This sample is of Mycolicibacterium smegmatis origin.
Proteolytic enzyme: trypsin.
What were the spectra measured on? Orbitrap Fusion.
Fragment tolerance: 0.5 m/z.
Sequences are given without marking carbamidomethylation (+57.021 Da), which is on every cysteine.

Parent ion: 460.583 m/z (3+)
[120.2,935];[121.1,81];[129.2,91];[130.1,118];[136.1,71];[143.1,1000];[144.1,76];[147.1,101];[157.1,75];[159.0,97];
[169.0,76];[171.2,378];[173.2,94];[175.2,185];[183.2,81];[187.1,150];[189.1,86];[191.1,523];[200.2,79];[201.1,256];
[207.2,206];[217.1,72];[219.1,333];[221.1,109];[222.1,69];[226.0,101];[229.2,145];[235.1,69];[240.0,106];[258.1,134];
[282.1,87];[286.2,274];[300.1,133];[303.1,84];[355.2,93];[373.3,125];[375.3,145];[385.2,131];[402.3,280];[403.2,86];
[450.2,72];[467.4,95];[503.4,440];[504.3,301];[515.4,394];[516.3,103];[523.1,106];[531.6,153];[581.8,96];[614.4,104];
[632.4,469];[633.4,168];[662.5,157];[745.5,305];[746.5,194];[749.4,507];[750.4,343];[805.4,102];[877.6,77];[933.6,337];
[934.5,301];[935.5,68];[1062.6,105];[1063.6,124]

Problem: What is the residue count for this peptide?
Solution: Residue count: 12.

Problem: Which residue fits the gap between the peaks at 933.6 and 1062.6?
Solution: The spacing comes out at 129.0. That corresponds to glutamate (E), residue mass 129.0.

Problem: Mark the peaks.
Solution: 120.2 Imm-F; 129.2 y1-18; 130.1 y1-17; 147.1 y1; 191.1 a2; 201.1 b2-18; 219.1 b2; 286.2 y2-17; 300.1 b3-18; 303.1 y2; 355.2 y9^3+; 373.3 y6^2+; 467.4 y8^2+; 503.4 y4; 581.8 y10^2+; 614.4 y5-18; 632.4 y5; 633.4 y5 iso1; 745.5 y6; 877.6 b8; 933.6 y8; 1062.6 y9

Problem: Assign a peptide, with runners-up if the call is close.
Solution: FAVEGMLESIRK
How sure: firm, 99%

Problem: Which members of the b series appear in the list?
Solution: b2 and b8.

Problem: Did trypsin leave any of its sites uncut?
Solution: After R11; 1 in total.

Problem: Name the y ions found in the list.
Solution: y1, y2, y4, y5, y6, y8, y9 and y10.